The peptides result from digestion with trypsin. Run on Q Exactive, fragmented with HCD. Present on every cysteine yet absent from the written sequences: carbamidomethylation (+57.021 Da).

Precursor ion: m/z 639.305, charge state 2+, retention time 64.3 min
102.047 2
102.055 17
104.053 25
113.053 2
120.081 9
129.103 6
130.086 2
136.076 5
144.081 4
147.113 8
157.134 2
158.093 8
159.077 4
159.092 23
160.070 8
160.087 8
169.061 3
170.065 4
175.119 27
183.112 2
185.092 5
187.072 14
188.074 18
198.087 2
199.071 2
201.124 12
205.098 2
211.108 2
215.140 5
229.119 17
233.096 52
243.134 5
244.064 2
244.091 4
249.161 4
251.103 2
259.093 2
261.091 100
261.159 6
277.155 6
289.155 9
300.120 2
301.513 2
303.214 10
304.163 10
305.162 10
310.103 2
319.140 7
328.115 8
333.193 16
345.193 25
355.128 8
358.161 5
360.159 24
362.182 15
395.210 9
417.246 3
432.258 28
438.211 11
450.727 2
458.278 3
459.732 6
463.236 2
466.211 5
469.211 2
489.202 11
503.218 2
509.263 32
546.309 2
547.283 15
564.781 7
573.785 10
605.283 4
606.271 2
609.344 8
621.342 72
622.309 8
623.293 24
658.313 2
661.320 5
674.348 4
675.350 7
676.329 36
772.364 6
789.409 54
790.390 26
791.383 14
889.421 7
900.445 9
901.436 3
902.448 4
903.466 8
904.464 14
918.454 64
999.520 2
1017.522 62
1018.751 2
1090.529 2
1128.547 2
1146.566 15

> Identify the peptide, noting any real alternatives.
MEVELEDERK (confident)

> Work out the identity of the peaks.
102.055	imm E
104.053	imm M
129.103	y1-18
130.086	y1-17
147.113	y1
201.124	internal-EV-28
211.108	internal-EV-18
215.140	internal-EL-28
229.119	internal-EV
233.096	a2
243.134	internal-EL
261.091	b2
303.214	y2
358.161	internal-EVE
360.159	b3
395.210	y6^2
432.258	y3
450.727	y7-18^2
459.732	y7^2
489.202	b4
509.263	y8^2
547.283	y4
564.781	y9-18^2
573.785	y9^2
658.313	y5-18
676.329	y5
789.409	y6
900.445	y7-18
901.436	y7-17
918.454	y7
999.520	y8-18
1017.522	y8
1128.547	y9-18
1146.566	y9

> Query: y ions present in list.
y1, y2, y3, y4, y5, y6, y7, y8 and y9.

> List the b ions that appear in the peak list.
b2, b3 and b4.